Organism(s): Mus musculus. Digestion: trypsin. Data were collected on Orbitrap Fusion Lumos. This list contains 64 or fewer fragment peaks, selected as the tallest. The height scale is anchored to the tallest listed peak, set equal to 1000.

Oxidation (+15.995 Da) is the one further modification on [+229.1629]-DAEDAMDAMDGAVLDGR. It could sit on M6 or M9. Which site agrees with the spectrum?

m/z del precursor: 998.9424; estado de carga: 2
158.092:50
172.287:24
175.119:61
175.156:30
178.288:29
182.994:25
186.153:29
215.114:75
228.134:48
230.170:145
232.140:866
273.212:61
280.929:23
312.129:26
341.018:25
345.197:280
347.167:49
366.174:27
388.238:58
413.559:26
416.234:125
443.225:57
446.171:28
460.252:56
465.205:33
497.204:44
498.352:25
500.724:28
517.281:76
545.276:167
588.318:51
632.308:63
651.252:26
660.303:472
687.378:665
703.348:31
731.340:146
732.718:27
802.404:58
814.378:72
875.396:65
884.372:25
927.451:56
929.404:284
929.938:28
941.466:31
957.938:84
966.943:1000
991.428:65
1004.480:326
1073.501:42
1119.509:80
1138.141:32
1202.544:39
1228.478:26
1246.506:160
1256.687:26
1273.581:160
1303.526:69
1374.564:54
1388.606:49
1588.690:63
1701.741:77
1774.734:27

Modified at M6: [+229.1629]-DAEDAM[+15.9949]DAMDGAVLDGR. The signal assigned to y10 at 1004.480 and y11 at 1119.509 is compatible with M6 and not with M9.

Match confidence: 99%
Fragment assignments:
966.943	precursor-CH4SO++
232.140	y2
687.378	y7
660.303	b4
1004.480	y10
929.404	b7-CH4SO
345.197	b1
545.276	b3
1246.506	b10-CH4SO
1273.581	y13-CH4SO
731.340	b5
230.170	cleaved tag
416.234	b2
1119.509	y11
1701.741	b15-CH4SO
517.281	a3
215.114	y2-NH3
814.378	b6-CH4SO
1303.526	b11-CH4SO
632.308	a4
1588.690	y16-CH4SO
175.119	y1
388.238	a2
802.404	y8
443.225	y4-NH3
460.252	y4
1374.564	b12-CH4SO
158.092	y1-NH3
347.167	y3
1388.606	y14-CH4SO
228.134	int GAV
1202.544	y12-CH4SO
703.348	a5